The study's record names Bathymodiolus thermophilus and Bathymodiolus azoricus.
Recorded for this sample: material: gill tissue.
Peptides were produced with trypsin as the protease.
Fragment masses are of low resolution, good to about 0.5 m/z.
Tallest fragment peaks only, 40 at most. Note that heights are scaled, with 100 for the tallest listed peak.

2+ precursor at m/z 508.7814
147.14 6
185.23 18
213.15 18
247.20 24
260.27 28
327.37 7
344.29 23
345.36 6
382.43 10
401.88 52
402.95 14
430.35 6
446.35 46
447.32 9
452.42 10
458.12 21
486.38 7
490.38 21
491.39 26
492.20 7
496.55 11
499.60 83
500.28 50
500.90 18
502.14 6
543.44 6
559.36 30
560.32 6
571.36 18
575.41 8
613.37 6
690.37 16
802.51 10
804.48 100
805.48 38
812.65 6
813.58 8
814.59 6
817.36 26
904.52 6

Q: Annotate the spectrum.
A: 147.14 y1 +K | 446.35 y5 | 559.36 y6 +I | 690.37 y7 +M | 804.48 y8 +N | 452.42 y9^2 +V | 213.15 b2 +LV | 327.37 b3 +N | 571.36 b5 +MI | 813.58 b8 +GNA | 185.23 a2 | 430.35 a4 | 543.44 a5 | 499.60 parent-H2O^2 | 447.32 y5+i | 560.32 y6+i | 805.48 y8+i

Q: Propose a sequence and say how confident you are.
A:
1. LVNMIGNAGK (0.99)

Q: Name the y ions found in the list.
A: y1, y5, y6, y7, y8 and y9.